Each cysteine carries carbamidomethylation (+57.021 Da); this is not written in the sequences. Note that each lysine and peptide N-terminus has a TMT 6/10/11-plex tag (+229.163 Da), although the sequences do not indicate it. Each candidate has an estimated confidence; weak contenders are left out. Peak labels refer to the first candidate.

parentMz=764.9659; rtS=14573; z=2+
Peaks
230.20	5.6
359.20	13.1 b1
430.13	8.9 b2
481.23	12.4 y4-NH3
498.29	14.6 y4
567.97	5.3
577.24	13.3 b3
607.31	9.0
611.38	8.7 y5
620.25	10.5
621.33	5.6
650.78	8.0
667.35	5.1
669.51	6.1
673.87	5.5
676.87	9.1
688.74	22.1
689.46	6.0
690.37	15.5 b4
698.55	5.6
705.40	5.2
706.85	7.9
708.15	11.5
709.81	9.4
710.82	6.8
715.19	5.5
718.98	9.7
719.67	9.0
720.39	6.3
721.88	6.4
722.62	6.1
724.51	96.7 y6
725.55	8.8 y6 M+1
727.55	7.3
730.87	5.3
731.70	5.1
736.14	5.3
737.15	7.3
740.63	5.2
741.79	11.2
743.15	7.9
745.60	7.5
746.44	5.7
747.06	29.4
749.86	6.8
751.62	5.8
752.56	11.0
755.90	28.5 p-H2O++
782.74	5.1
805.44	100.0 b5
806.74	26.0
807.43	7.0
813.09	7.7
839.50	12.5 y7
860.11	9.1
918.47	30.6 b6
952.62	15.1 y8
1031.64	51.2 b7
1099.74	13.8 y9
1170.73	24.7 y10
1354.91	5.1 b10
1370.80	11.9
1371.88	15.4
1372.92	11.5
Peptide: EAFLDLLPLIR
Assignment confidence: 99%
PTMs: only the fixed ones
Formula: C70[13C]4H122N15[15N]O18
Error: -3.6 ppm
Share of listed intensity explained: 54%
Bond coverage: 8 of 10
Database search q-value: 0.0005
Protein: Peroxisomal acyl-coenzyme A oxidase 2 (Acox2, P97562)
Protein positions: 607-617
Taxon: Rattus norvegicus
Measured neutral mass: 1527.917 Da

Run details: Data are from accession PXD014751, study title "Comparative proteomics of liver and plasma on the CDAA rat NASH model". Species of origin: Rattus norvegicus. Conditions of this sample: strain: Han Wistar (RjHan:WI); time: 12 weeks on diet; diet: CDAA and CSAA animals mixed in one TMT plex. Digest: trypsin. How were the spectra acquired? On Orbitrap Fusion Lumos, using CID. Fragment tolerance: 0.5 m/z.